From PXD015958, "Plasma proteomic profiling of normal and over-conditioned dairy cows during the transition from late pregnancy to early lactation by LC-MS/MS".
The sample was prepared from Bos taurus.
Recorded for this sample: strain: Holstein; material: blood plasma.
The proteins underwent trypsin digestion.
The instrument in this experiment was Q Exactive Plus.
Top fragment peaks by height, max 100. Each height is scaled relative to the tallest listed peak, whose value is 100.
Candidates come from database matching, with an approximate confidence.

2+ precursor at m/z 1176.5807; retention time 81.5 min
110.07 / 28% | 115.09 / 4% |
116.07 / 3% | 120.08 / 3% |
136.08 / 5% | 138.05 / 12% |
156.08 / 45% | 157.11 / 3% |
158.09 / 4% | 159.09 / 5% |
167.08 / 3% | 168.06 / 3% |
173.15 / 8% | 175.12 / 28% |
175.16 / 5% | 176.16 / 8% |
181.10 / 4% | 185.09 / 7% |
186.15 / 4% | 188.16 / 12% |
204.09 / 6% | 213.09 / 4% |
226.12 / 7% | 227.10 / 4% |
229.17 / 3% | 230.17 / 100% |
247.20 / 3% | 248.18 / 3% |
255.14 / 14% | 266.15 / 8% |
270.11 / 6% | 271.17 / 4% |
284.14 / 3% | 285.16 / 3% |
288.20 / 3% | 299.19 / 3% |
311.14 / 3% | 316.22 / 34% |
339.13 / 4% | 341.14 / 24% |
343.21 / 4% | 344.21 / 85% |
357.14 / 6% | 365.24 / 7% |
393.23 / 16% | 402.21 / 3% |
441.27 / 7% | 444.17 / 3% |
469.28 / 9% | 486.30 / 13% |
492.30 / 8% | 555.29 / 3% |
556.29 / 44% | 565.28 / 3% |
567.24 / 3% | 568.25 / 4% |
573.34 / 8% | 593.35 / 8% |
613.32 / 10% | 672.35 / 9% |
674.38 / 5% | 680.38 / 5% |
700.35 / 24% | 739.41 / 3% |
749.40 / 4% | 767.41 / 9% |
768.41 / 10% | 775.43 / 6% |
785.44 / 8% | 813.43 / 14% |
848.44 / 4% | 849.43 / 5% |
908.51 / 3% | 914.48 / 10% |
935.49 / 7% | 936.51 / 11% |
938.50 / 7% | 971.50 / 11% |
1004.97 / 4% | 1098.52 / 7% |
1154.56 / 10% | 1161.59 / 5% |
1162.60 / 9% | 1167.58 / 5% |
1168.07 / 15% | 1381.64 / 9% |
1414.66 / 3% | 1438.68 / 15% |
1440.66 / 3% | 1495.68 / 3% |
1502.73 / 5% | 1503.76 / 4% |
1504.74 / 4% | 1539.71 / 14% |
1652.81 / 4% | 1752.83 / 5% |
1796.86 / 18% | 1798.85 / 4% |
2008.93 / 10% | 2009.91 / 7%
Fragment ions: {"Y immonium": 136.08, "y1-H2O": 157.11, "y1-NH3": 158.09, "W immonium": 159.09, "internal-SP-H2O": 167.08, "y1": 175.12, "internal-SP": 185.09, "internal-PD": 213.09, "cleaved tag": 230.17, "internal-PDG": 270.11, "y2-NH3": 271.17, "internal-PW": 284.14, "y2": 288.20, "a1": 316.22, "b1": 344.21, "internal-PDGS": 357.14, "b2": 441.27, "internal-PWC(+57.02)": 444.17, "y4-NH3": 469.28, "y4": 486.30, "b3": 556.29, "y5": 573.34, "b4": 613.32, "a5": 672.35, "y6": 674.38, "b5": 700.35, "y7": 775.43, "a6": 785.44, "b6": 813.43, "b7": 914.48, "y8": 938.50, "b8": 971.50, "y18++": 1004.97, "y9": 1098.52, "p-H2O++": 1167.58, "p-NH3++": 1168.07, "y11": 1381.64, "b11": 1414.66, "y12": 1438.68, "y13": 1539.71, "y14": 1652.81, "y16": 1796.86, "y18": 2008.93}
Proposed peptide: (+229.16)-NPDGSITGPWC(+57.02)YTTSPTLR, 99%
Theoretical neutral mass: 2351.1419 Da
Error: +2.1 ppm
Explained intensity: 59%
Bonds covered: 16 of 18
Source protein: Prothrombin (F2, P00735)
Location: 160-178